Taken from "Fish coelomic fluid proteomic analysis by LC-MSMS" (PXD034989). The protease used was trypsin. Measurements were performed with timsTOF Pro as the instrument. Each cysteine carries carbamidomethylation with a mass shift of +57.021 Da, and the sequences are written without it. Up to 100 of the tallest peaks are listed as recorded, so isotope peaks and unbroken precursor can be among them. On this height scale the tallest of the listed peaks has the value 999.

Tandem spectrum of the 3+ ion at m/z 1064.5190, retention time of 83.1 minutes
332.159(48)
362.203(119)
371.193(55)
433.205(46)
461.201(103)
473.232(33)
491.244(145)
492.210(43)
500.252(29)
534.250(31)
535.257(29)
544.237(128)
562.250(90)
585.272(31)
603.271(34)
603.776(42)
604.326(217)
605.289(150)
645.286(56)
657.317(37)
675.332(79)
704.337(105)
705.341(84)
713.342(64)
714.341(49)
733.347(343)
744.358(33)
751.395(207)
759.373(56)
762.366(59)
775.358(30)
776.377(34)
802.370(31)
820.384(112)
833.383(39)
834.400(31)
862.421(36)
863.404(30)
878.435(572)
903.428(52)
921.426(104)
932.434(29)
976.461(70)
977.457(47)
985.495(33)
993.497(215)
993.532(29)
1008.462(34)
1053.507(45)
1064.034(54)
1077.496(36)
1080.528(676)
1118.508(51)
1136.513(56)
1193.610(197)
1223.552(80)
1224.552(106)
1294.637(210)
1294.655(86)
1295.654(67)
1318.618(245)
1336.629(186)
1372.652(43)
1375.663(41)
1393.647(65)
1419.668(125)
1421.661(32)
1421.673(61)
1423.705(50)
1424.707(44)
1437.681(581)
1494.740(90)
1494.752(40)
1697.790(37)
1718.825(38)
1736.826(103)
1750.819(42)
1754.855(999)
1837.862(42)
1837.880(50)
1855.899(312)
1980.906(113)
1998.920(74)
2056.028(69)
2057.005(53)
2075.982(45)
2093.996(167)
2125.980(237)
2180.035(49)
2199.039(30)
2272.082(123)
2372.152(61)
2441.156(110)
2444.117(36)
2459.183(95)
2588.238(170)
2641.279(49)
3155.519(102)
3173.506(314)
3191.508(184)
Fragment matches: 362.203 is y3, 491.244 is y4, 604.326 is y5, 751.395 is y6, 993.497 is y8, 1080.528 is y9, 1193.610 is y10, 1294.655 is y11, 1423.705 is y12, 1494.740 is y13, 1754.855 is y15, 1855.899 is y16, 2056.028 is y18, 2372.152 is y21, 2459.183 is y22, 371.193 is b3, 534.250 is b4, 605.289 is b5, 733.347 is b6, 820.384 is b7, 921.426 is b8, 1008.462 is b9, 1136.513 is b10, 1223.552 is b11, 1336.629 is b12, 1437.681 is b13, 1697.790 is b15, 1998.920 is b18, 2199.039 is b20, 2441.156 is b22, 473.232 is y4-H2O, 862.421 is y7-NH3, 976.461 is y8-NH3, 1736.826 is y15-H2O, 1837.880 is y16-H2O, 2641.279 is y24-NH3, 802.370 is b7-H2O, 903.428 is b8-H2O, 1118.508 is b10-H2O, 1318.618 is b12-H2O, 1419.668 is b13-H2O, 1750.819 is b16-H2O, 1980.906 is b18-H2O, 2093.996 is b19-H2O, 3191.508 is precursor, 332.159 is PYA internal, 433.205 is TPYA internal, 461.201 is PYAE internal, 492.210 is QEYA internal, 562.250 is PYAET internal, 675.332 is PYAETI internal, 977.457 is y8-NH3 iso1, 1224.552 is b11 iso1, 1295.654 is y11 iso1, 1424.707 is y12 iso1
Proposed peptides:
#1 LQEYAQSTSQSLTPYAETISNQFLENTK - 99%
Chemical formula: C139H215N35O51 | Monoisotopic mass: 3190.5306 Da | Mass error: +1.4 ppm | Bonds covered: 21 of 27 | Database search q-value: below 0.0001 | Neutral mass: 3190.535 Da